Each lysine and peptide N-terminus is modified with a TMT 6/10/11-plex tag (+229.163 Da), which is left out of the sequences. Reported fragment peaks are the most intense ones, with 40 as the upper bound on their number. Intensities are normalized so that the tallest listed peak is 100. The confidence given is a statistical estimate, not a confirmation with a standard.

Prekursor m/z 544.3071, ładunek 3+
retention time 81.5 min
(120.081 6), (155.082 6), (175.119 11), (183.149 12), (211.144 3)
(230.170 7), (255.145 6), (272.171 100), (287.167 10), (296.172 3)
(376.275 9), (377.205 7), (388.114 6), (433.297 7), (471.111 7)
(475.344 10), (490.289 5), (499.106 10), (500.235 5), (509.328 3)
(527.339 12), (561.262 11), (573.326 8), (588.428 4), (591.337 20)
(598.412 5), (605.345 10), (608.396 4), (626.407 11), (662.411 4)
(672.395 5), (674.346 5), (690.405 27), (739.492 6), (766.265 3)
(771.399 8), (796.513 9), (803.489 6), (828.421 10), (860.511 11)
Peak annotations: 175.12 -> y1, 272.17 -> y2, 561.26 -> y5, 674.35 -> y6, 771.40 -> y7, 828.42 -> y8, 377.21 -> b1, 490.29 -> b2, 591.34 -> b3, 690.41 -> b4, 803.49 -> b5, 860.51 -> b6, 255.15 -> y2-NH3, 527.34 -> b3-CH4SO, 573.33 -> b3-H2O, 626.41 -> b4-CH4SO, 672.40 -> b4-H2O, 739.49 -> b5-CH4SO, 796.51 -> b6-CH4SO, 662.41 -> a4, 155.08 -> int. GP, 183.15 -> int. PI-CO, 211.14 -> int. PI, 500.24 -> int. PISSD, 230.17 -> cleaved tag
Peptide candidates:
1) M[+15.9949]LTVLGPISSDPR	confident
Molecular formula: C68[13C]4H124N17[15N]O22S
Calculated monoisotopic mass: 1629.8963 Da
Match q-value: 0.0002
Measured neutral mass: 1629.899 Da
Order taken from the database: S9-D11

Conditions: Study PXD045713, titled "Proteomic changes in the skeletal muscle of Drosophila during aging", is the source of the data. Derived from Drosophila melanogaster. Proteolysis: trypsin. Instrument: Orbitrap Fusion; fragmentation: HCD.